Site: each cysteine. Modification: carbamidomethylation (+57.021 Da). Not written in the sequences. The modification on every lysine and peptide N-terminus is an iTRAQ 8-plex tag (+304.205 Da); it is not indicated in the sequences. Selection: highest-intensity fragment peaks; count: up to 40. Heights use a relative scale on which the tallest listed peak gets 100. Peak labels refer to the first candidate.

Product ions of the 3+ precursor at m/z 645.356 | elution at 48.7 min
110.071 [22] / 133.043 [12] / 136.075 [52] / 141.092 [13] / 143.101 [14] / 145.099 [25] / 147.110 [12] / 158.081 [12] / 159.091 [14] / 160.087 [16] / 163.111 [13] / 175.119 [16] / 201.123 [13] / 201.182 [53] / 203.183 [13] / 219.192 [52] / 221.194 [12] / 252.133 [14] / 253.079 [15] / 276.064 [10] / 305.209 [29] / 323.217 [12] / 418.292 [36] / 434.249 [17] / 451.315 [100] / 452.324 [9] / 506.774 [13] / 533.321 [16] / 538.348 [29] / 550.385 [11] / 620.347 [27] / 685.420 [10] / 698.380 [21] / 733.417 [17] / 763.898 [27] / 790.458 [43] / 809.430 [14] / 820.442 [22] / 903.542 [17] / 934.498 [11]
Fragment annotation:
- 451.315: y1
- 790.458: b5
- 418.292: b1
- 538.348: y2
- 305.209: intact tag
- 620.347: b3
- 903.542: b6
- 133.043: imm. C(cam)
- 685.420: y3
Best hit: ISDLGLACDFSK
Confidence: 98%
Elemental formula: C71[13C]14H140N20[15N]2O26S
Monoisotopic mass: 1933.0440 Da
Cleavages seen: 7 of 11
Protein: G protein-coupled receptor kinase (C7M84_007837, A0A423TB58)
Protein positions: 241-252
Observed mass: 1933.046 Da
Residues the ladder does not order: S2-D3, L4-G5, A7-D9

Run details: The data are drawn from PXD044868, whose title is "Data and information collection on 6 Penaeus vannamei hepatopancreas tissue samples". The origin of the sample is Penaeus vannamei. The sample: material: hepatopancreas; treatment: white spot syndrome virus infection; time: 12 h post infection. Digestion: trypsin. Measured on Q Exactive HF.